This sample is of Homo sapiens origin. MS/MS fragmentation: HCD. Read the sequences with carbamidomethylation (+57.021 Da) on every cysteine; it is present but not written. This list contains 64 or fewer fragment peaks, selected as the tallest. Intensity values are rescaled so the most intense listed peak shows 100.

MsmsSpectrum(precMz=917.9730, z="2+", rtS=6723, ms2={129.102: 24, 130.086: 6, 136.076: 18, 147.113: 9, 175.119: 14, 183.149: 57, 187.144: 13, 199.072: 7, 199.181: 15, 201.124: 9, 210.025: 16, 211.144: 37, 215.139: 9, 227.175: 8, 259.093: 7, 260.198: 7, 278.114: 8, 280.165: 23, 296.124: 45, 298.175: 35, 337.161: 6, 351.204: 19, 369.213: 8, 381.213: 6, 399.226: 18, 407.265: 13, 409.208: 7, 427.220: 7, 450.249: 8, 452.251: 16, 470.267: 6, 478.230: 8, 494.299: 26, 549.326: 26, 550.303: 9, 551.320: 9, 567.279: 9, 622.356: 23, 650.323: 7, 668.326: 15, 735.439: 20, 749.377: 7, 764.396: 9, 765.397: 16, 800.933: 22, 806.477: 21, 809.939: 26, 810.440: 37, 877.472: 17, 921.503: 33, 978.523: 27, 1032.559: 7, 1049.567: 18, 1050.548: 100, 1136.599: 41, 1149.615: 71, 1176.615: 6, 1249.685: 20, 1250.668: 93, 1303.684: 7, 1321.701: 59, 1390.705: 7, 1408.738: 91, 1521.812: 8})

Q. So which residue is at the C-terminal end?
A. K = lysine.

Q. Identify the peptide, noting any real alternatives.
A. {"ESPLSATVEDALQSFLK": 0.99}

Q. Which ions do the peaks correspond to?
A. y1-H2O at 129.102, y1-NH3 at 130.086, y1 at 147.113, internal PL-CO at 183.149, b2-H2O at 199.072, internal LS at 201.124, internal PL at 211.144, y2 at 260.198, internal SPL-H2O at 280.165, b3-H2O at 296.124, internal SPL at 298.175, internal PLSA at 369.213, a4 at 399.226, y3 at 407.265, b4-H2O at 409.208, b4 at 427.220, y8-H2O++ at 452.251, y4 at 494.299, b6-H2O at 567.279, y5 at 622.356, b7-H2O at 668.326, y6 at 735.439, y15-H2O++ at 800.933, y7 at 806.477, y15++ at 809.939, y15++ isotope at 810.440, y8 at 921.503, y9 at 1050.548, y10 at 1149.615, y11 at 1250.668, y12-H2O at 1303.684, y12 at 1321.701, y13 at 1408.738, y14 at 1521.812

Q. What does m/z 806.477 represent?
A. m/z 806.477: y7, the last 7 residues (ALQSFLK), charge 1+.

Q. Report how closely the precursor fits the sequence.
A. Referenced to the computed m/z of 917.9753, the error is -2.5 ppm.

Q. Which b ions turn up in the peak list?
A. b4.